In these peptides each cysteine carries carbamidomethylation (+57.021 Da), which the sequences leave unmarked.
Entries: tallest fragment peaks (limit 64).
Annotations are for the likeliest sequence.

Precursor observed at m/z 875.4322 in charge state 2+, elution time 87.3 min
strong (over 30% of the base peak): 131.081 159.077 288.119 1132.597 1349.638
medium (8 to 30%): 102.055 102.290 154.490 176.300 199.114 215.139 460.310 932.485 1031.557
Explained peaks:
m/z 102.06: imm. E
m/z 131.08: a2
m/z 159.08: b2
m/z 288.12: b3
m/z 460.31: y4
m/z 932.49: y8
m/z 1031.56: y9
m/z 1132.60: y10
m/z 1349.64: y12
Interpretation: SAELGCTVDEVESLIK (90%)
Calculated monoisotopic mass: 1748.8502 Da | Error: -0.2 ppm | Bonds covered: 7 of 15 | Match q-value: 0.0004 | Protein match: Spectrin beta chain, non-erythrocytic 2 (SPTBN2, O15020) | Residues: 2038-2053 | Observed mass: 1748.850 Da

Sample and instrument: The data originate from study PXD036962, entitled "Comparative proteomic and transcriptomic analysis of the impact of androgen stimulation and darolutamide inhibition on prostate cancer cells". Organism(s): Homo sapiens. Conditions of this sample: strain: VCaP; material: prostate cancer cell line. Digest: trypsin. Instrument: Q Exactive Plus; fragmentation: HCD.